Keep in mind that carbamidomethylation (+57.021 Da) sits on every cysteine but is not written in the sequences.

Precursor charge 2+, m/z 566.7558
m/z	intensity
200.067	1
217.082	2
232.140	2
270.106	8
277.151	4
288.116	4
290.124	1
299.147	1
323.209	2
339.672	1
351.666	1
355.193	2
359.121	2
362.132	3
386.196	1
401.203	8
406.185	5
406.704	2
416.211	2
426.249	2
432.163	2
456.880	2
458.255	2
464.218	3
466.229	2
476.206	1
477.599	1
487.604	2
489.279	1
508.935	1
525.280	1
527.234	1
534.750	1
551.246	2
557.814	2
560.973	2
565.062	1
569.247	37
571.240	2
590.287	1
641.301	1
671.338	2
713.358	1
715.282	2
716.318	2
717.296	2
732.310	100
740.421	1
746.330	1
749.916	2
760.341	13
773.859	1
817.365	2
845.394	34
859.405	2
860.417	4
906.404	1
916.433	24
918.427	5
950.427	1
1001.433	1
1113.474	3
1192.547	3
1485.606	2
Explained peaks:
mz,ion
406.185,y3+
569.247,y4+
732.310,y5+
845.394,y6+
916.433,y7+
217.082,b2+
288.116,b3+
401.203,b4+
715.282,y5-NH3+
270.106,b3-H2O+
277.151,int IY
Hits:
1. DTAIYYCAR [low]
2. DTALYYCAR [low]
Leucine and isoleucine cannot be told apart here.
Measured neutral mass: 1131.497 Da

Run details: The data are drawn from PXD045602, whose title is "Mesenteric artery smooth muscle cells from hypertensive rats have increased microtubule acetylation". Species of origin: Rattus norvegicus. Conditions of this sample: material: mesenteric artery; extract: anti-acetylated tubulin immunoprecipitation, trypsin and Glu-C digest. Protein digestion was performed with trypsin. Measured on timsTOF Pro. Peaks come from MaxQuant's processed lists, in which most multiply charged fragments are given as 1+.